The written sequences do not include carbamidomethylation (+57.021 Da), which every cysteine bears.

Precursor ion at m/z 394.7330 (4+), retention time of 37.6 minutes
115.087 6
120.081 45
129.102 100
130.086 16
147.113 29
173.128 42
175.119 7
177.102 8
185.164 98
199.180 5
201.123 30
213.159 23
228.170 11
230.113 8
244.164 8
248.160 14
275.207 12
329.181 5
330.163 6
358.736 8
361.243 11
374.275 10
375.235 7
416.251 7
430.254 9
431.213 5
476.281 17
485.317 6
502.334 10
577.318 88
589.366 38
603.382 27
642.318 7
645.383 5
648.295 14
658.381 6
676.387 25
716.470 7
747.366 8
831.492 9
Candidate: IVKEAGFDLTQVKK, 99%
Modified residues: none
Molecular formula: C72H122N18O21
Monoisotopic mass: 1574.9032 Da
Error: -0.2 ppm
Bonds covered: 8 of 13
Order not shown by the fragments: I1-V2, K3-F7
Peak identities: 120.081 imm. F | 129.102 y1-H2O | 130.086 y1-NH3 | 147.113 y1 | 185.164 a2 | 213.159 b2 | 275.207 y2 | 329.181 int(KEA) | 330.163 int(DLT) | 358.736 y6²⁺ | 374.275 y3 | 416.251 y7²⁺ | 502.334 y4 | 603.382 y5 | 716.470 y6 | 831.492 y7

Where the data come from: Organism(s): Homo sapiens. Sample conditions: material: ejaculated spermatozoa. Proteins were proteolysed with trypsin. Fragmentation was carried out by HCD.